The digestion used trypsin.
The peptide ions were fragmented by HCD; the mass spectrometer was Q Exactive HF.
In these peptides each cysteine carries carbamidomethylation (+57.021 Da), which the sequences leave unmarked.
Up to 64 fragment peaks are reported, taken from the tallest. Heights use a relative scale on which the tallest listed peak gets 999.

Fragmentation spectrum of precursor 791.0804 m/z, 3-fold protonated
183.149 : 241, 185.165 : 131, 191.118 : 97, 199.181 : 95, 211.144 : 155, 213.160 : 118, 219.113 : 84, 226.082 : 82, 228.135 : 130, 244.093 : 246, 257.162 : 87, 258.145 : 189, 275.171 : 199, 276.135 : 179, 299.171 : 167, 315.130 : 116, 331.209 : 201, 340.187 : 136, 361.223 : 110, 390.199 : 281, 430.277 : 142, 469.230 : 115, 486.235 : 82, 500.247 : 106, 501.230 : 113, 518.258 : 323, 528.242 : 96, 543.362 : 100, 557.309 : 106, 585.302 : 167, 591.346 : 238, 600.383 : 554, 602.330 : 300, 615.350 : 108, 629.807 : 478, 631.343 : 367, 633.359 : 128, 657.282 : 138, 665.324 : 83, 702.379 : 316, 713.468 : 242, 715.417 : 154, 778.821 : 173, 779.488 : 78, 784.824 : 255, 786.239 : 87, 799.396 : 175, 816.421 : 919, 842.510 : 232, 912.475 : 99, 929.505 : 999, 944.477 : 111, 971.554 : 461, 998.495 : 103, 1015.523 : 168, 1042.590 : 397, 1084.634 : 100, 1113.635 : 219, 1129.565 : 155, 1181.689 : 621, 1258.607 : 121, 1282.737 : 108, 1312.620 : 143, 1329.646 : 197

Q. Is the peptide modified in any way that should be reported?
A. No, none.

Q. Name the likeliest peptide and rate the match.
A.
  FAGLNVLNDANEAIINALQDQK, probability 99%

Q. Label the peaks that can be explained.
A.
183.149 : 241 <?>, 185.165 : 131 <?>, 191.118 : 97 <a2>, 199.181 : 95 <?>, 211.144 : 155 <?>, 213.160 : 118 <?>, 219.113 : 84 <b2>, 226.082 : 82 <int NE-H2O>, 228.135 : 130 <int LN>, 244.093 : 246 <int NE>, 257.162 : 87 <y2-H2O>, 258.145 : 189 <y2-NH3>, 275.171 : 199 <y2>, 276.135 : 179 <b3>, 299.171 : 167 <int INA>, 315.130 : 116 <int ANE>, 331.209 : 201 <?>, 340.187 : 136 <?>, 361.223 : 110 <?>, 390.199 : 281 <y3>, 430.277 : 142 <?>, 469.230 : 115 <?>, 486.235 : 82 <b5-NH3>, 500.247 : 106 <y4-H2O>, 501.230 : 113 <y4-NH3>, 518.258 : 323 <y4>, 528.242 : 96 <?>, 543.362 : 100 <?>, 557.309 : 106 <?>, 585.302 : 167 <b6-NH3>, 591.346 : 238 <?>, 600.383 : 554 <?>, 602.330 : 300 <b6>, 615.350 : 108 <?>, 629.807 : 478 <?>, 631.343 : 367 <y5>, 633.359 : 128 <?>, 657.282 : 138 <?>, 665.324 : 83 <?>, 702.379 : 316 <y6>, 713.468 : 242 <?>, 715.417 : 154 <b7>, 778.821 : 173 <?>, 779.488 : 78 <?>, 784.824 : 255 <?>, 786.239 : 87 <?>, 799.396 : 175 <y7-NH3>, 816.421 : 919 <y7>, 842.510 : 232 <?>, 912.475 : 99 <y8-NH3>, 929.505 : 999 <y8>, 944.477 : 111 <b9>, 971.554 : 461 <?>, 998.495 : 103 <b10-NH3>, 1015.523 : 168 <b10>, 1042.590 : 397 <y9>, 1084.634 : 100 <?>, 1113.635 : 219 <y10>, 1129.565 : 155 <b11>, 1181.689 : 621 <?>, 1258.607 : 121 <b12>, 1282.737 : 108 <?>, 1312.620 : 143 <b13-NH3>, 1329.646 : 197 <b13>
Probable second peptide in the scan: LVTYGVVSGDVTPIEEIGLVGVR, 3+, precursor 791.44. Ions: b2 at 213.160 | y3 at 331.209 | y4 at 430.277 | y5 at 543.362 | y6 at 600.383 | b6 at 633.359 | y7 at 713.468 | y8 at 842.510 | y9 at 971.554 | y10 at 1084.634 | y11 at 1181.689 | y12 at 1282.737